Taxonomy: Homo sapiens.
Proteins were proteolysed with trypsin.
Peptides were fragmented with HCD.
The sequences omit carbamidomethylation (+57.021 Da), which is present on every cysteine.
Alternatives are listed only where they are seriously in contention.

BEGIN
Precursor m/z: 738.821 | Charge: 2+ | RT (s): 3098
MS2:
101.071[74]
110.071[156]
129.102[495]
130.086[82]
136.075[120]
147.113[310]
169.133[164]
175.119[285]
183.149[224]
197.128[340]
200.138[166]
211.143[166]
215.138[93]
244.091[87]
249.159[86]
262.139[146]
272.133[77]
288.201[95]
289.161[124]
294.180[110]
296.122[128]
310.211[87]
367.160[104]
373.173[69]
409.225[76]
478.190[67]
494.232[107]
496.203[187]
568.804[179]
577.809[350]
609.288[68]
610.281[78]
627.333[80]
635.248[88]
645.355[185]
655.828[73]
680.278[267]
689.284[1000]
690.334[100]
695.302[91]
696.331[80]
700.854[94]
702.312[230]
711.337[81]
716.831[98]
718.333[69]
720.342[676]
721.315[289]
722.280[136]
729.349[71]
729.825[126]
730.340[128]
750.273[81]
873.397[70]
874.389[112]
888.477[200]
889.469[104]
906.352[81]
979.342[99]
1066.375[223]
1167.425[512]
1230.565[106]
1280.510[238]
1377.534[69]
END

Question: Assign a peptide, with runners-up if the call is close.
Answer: VPLTSNDDEDEDK 99%

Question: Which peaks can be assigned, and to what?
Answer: y1 (147.113); y2 (262.139); y5 (635.248); y6 (750.273); y8 (979.342); y9 (1066.375); y10 (1167.425); y11 (1280.510); y12 2+ (689.284); b2 (197.128); b3 (310.211); y1-H2O (129.102); y1-NH3 (130.086); y3-H2O (373.173); y12-H2O 2+ (680.278); a2 (169.133)

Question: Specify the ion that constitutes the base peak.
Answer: That peak, m/z 689.284, is y12 2+: the last 12 residues (PLTSNDDEDEDK), charge 2+.

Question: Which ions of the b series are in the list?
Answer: b2 and b3.

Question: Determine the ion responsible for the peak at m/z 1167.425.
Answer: Ion: y10. m/z: 1167.425. Corresponds to the last 10 residues (TSNDDEDEDK), charge 1+.